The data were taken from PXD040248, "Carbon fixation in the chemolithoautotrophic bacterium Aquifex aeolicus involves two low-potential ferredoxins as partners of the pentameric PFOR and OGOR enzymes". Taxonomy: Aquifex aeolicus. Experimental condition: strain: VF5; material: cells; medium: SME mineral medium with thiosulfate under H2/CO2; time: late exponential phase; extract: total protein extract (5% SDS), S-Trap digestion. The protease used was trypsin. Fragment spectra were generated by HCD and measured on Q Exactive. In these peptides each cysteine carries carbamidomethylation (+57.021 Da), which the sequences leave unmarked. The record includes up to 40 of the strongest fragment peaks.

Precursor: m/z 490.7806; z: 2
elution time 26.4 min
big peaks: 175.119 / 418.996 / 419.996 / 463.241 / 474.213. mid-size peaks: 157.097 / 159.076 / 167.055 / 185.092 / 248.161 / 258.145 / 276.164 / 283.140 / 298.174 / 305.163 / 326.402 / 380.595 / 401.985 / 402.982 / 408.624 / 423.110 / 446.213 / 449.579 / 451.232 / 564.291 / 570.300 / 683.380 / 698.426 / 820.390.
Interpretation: SPLINAHTK 90%
PTMs: none | Calculated mass: 979.5451 Da | Mass error: +1.6 ppm | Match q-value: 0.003 | Neutral mass: 979.547 Da | Residues the ladder does not order: S1-P2, N5-H7, T8-K9
Explained peaks: 157.097 [a2+], 185.092 [b2+], 248.161 [y2+], 298.174 [b3+], 570.300 [y5+], 683.380 [y6+]